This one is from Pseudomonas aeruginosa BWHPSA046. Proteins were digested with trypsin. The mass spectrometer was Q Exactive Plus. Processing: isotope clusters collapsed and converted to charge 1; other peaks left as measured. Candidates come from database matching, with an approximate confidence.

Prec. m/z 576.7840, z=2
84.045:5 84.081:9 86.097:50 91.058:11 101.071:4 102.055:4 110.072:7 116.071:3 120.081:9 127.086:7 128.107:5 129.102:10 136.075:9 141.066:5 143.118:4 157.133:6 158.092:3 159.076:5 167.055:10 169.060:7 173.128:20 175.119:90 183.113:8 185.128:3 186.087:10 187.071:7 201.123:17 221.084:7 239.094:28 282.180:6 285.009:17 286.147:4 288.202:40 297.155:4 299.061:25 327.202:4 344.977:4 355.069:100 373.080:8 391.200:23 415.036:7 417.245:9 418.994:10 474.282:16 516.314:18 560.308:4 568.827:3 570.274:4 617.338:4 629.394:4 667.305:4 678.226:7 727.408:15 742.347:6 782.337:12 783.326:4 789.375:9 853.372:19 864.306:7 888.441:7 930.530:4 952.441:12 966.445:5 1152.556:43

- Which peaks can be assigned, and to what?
  imm. E-H2O 84.045 | imm. K-NH3 84.081 | imm. E 102.055 | imm. F 120.081 | y1-H2O 129.102 | a2 173.128 | b2-H2O 183.113 | b2 201.123 | b3-H2O 282.180 | y3-CH4SO 327.202 | y3 391.200 | y5 667.305 | y6 782.337 | y7-CH4SO 789.375 | y7 853.372 | y8-CH4SO 888.441 | y8 952.441 | p 1152.556

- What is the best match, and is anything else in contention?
  VTVADFEPM(+15.99)K
Certainty: almost certain, 99%

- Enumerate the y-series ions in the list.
  y3, y5, y6, y7 and y8.

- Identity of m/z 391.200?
  Assignment for m/z 391.200: y3, i.e. the last 3 residues (PMK), charge 1+.